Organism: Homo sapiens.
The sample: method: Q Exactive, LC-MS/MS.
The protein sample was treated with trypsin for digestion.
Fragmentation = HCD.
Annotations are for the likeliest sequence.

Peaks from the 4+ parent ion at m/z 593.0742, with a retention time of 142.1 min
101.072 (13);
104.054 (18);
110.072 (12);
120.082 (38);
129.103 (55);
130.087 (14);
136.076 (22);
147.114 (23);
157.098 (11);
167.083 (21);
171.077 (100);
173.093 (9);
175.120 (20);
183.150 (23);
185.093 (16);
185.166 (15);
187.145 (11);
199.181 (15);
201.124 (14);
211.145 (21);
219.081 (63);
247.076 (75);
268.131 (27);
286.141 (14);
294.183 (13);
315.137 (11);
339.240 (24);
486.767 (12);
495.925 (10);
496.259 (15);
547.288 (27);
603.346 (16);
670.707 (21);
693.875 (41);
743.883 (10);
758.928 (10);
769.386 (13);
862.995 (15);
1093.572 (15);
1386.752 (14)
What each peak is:
m/z 147.114: y1
m/z 769.386: y6
m/z 1093.572: y9
m/z 547.288: y9^2+
m/z 1386.752: y12
m/z 693.875: y12^2+
m/z 862.995: y15^2+
m/z 670.707: y18^3+
m/z 247.076: b2
m/z 129.103: y1-18
m/z 130.087: y1-17
m/z 219.081: a2
m/z 268.131: internal PST-18
m/z 286.141: internal PST
m/z 294.183: internal PPV
m/z 339.240: internal PLK
m/z 101.072: immonium Q
m/z 104.054: immonium M
m/z 110.072: immonium H
Putative peptide: N(deam)MLPSTPLKPPVPNLHEDIQK
Conf.: very likely, 90%
Modified residues: deamidation on N1; Formula: C106H173N27O32S; Theoretical neutral mass: 2368.2461 Da; Mass error: +9.1 ppm; Matched intensity: 54%; Protein: Protein transport protein Sec24A (SEC24A, O95486); Species: Homo sapiens; Measured neutral mass: 2368.268 Da; Stretches of unproven order: N1-M2, P4-T6, P7-K9, P10-V12, P13-L15, H16-Q20